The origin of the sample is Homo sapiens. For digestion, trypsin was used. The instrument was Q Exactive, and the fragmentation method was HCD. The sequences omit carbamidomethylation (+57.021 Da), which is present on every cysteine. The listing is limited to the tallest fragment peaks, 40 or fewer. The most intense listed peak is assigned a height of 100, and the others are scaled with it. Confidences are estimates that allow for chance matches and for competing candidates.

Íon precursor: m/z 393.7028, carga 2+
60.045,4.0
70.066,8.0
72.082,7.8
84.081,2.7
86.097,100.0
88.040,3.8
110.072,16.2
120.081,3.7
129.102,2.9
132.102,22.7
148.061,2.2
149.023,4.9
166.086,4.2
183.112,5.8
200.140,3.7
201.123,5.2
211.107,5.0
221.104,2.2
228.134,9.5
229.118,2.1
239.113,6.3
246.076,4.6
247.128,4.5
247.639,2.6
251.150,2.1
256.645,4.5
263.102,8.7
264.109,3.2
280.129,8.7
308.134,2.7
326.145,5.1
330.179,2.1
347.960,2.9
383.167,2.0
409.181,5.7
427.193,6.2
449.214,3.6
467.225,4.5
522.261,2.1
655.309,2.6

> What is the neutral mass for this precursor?
That works out to 785.391 Da: (m/z − 1.00728) × 2.

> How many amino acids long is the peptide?
7 residues.

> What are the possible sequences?
STHTLDL (fairly high, 95%)

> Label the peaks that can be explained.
[(60.045, "a1"), (86.097, "Imm-L/I"), (88.040, "Imm-D"), (110.072, "Imm-H"), (132.102, "y1"), (221.104, "int. TH-H2O"), (229.118, "y2-H2O"), (239.113, "int. TH"), (247.128, "y2"), (308.134, "b3-H2O"), (326.145, "b3"), (409.181, "b4-H2O"), (427.193, "b4"), (467.225, "int. HTLD"), (522.261, "b5-H2O"), (655.309, "b6")]

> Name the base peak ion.
mz=86.097; ion=Imm-L/I; description=the immonium ion of leucine or isoleucine